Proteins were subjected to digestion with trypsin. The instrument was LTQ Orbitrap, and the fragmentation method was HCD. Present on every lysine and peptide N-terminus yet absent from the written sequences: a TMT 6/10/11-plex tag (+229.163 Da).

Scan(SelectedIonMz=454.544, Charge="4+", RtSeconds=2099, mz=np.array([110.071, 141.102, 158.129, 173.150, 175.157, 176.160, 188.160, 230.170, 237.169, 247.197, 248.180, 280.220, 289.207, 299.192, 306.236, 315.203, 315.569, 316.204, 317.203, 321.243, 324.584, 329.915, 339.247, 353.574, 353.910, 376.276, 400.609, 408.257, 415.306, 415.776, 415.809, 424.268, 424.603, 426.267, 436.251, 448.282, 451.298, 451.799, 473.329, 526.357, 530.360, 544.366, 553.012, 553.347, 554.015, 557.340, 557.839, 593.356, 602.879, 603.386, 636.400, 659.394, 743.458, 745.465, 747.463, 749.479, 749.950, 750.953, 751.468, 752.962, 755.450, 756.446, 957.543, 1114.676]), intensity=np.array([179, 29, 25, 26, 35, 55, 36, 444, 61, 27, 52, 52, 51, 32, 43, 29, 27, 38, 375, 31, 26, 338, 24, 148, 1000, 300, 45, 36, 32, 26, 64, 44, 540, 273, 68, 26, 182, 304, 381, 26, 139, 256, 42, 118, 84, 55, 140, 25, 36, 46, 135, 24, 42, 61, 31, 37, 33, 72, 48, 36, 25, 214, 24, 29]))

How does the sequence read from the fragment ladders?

For precursor m/z 454.544 and charge 4+: neutral mass 1814.147 Da.

y-ion ladder, read starting at the C-terminus, from H2O plus a proton (19.018):
y1 376.276: +357.258 = K(+229.16)
y2 473.329: +97.053 = P
y3 544.366: +71.037 = A
y4 659.394: +115.028 = perhaps D
y5 756.446: +97.052 = P
Final y -> MH+: 1058.71 = a gap, left open

So far the sequence reads {1058.71}P{115.028}APK, with masses in place of the unread parts.

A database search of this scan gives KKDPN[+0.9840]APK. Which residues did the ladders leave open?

The gap of 1058.71 is [+229.1629]-K[+229.1629]K[+229.1629]D, calculated 1058.706.
The gap of 115.028 is N[+0.9840], calculated 115.027.
The whole peptide comes to 1814.144 Da, against 1814.147 measured.

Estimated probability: 99%
Marked peaks: 376.276 [y1]; 473.329 [y2]; 237.169 [y2(2+)]; 544.366 [y3]; 659.394 [y4]; 756.446 [y5]; 315.569 [b2(3+)]; 530.360 [b3(2+)]; 353.910 [b3(3+)]; 636.400 [b5(2+)]; 424.603 [b5(3+)]; 448.282 [b6(3+)]; 526.357 [y3-H2O]; 230.170 [intact tag]